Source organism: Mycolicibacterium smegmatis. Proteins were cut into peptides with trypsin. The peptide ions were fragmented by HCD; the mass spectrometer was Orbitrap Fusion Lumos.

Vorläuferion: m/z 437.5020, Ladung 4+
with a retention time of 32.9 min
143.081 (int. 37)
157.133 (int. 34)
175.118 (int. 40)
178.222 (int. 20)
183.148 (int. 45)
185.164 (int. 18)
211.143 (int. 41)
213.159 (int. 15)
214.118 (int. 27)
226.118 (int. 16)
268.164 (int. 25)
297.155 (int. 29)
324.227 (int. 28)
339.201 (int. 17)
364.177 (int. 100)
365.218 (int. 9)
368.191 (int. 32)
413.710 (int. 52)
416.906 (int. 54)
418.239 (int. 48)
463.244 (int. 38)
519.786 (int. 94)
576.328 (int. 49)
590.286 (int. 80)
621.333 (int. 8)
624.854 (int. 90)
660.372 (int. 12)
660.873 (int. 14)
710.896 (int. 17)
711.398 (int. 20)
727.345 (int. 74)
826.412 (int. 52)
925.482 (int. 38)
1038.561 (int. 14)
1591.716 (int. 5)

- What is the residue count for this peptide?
  Residue count: 17.

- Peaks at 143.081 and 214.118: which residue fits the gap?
  Observed 71.037, residue mass 71.037, matched to alanine (A).

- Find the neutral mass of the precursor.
  1745.979 Da, i.e. (m/z − 1.00728) × 4.

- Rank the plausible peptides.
  AAALTAPLLVVHGDKDR (secure, 99%)

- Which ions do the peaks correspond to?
  364.177 (y_6²⁺), 519.786 (y_9²⁺), 624.854 (y_11²⁺), 590.286 (y_5), 727.345 (y_6), 416.906 (y_11³⁺), 413.710 (y_7²⁺), 826.412 (y_7), 576.328 (y_10²⁺), 418.239 (y_3), 183.148 (int(PL-CO)), 211.143 (int(PL)), 175.118 (y_1), 463.244 (y_8²⁺), 925.482 (y_8), 143.081 (b_2), 324.227 (int(PLL)), 214.118 (b_3), 711.398 (y_13²⁺ iso1), 185.164 (int(LV-CO)), 710.896 (y_13²⁺), 213.159 (int(LV)), 1038.561 (y_9), 660.873 (y_12²⁺ iso1), 660.372 (y_12²⁺)

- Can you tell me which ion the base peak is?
  Assignment for m/z 364.177: y_6²⁺, i.e. the last 6 residues (HGDKDR), charge 2+.

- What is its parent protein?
  Monoacylglycerol lipase (MSMEG_0220, A0QNZ7), residues 212 to 228.

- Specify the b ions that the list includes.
  b2 and b3.

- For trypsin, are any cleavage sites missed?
  1 left uncut: after K15.